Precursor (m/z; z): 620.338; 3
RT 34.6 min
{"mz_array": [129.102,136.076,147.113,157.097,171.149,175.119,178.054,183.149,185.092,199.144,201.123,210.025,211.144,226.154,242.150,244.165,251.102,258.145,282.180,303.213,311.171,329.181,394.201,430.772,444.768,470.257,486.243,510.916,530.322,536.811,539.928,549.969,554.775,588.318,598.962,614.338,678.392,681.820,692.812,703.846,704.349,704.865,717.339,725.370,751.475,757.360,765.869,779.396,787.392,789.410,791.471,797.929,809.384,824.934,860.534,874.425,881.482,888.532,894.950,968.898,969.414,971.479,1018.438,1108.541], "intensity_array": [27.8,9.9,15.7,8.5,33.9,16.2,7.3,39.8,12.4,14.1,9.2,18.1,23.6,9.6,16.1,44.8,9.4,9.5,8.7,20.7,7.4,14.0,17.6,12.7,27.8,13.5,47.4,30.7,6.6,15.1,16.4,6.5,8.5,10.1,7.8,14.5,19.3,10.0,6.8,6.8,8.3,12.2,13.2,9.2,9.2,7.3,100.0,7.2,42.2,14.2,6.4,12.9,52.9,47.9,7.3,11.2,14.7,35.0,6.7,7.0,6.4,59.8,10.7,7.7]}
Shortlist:
- PLAKDLLHPSPEEEKR [confident]
Formula: C82H135N23O26 | Calculated mass: 1857.9949 Da | Bond coverage: 10 of 15 | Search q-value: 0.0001
Matched peaks:
175.12 → y1 +R
303.21 → y2 +K
787.39 → y6
394.20 → y6^2
874.43 → y7 +S
971.48 → y8 +P
486.24 → y8^2
1108.54 → y9 +H
554.78 → y9^2
725.37 → y12^2 +DLL
789.41 → y13^2 +K
824.93 → y14^2 +A
881.48 → y15^2 +L
211.14 → b2 +PL
282.18 → b3 +A
751.48 → b7
888.53 → b8 +H
444.77 → b8^2
536.81 → b10^2 +PS
183.15 → a2
860.53 → a8
614.34 → prec-H2O^3
157.10 → internal-PS-CO
185.09 → internal-PS
258.15 → internal-EK

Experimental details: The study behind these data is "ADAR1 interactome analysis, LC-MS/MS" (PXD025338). Sampled organism(s): Homo sapiens. Recorded for this sample: strain: HEK-293T; material: cells. Cleavage enzyme: trypsin. Fragmentation was carried out by HCD, with Q Exactive as the instrument.